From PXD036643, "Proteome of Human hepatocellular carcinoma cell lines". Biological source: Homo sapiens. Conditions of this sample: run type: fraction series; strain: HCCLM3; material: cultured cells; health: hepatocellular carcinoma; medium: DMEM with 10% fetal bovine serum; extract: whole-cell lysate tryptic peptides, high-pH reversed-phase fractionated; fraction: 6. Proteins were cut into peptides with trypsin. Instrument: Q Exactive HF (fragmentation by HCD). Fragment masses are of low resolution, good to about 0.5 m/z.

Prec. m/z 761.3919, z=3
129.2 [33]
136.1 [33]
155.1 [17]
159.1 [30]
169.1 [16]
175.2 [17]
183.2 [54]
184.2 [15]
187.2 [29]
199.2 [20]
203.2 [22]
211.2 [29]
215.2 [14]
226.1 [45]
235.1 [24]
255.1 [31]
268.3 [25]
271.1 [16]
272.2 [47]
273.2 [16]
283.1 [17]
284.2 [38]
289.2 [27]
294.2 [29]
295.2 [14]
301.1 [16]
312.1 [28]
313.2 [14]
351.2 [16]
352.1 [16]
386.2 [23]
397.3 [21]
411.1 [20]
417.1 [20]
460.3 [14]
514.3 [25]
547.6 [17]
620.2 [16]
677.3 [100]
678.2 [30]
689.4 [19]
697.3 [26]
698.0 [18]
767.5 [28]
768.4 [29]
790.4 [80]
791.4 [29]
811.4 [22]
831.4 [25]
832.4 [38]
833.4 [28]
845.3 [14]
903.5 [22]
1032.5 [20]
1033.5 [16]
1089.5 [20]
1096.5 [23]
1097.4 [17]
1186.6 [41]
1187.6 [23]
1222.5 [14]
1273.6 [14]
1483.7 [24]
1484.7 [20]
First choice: VSVPQC(cam)KPLSPGEILGC(cam)TSPR
Conf.: very high
Other candidates: none close
Modified residues: carbamidomethylation on C6 and carbamidomethylation on C17
Elemental formula: C97H164N28O31S2
Share of listed intensity explained: 45%
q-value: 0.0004
Taxon: Homo sapiens
Stretches of unproven order: V1-S2, V3-K7, P8-L9, T18-S19
What each peak is: a2 = 159.1; b2-H2O = 169.1; y1 = 175.2; b2 = 187.2; y2-NH3 = 255.1; b3-H2O = 268.3; y2 = 272.2; y4 = 460.3; y5 = 620.2; y6 = 677.3; y6 iso1 = 678.2; y7 = 790.4; y7 iso1 = 791.4; b16++ = 832.4; y8 = 903.5; y9 = 1032.5; y9 iso1 = 1033.5; y10 = 1089.5; b10 = 1096.5; b10 iso1 = 1097.4; y11 = 1186.6; y11 iso1 = 1187.6; y12 = 1273.6; y14 = 1483.7; y14 iso1 = 1484.7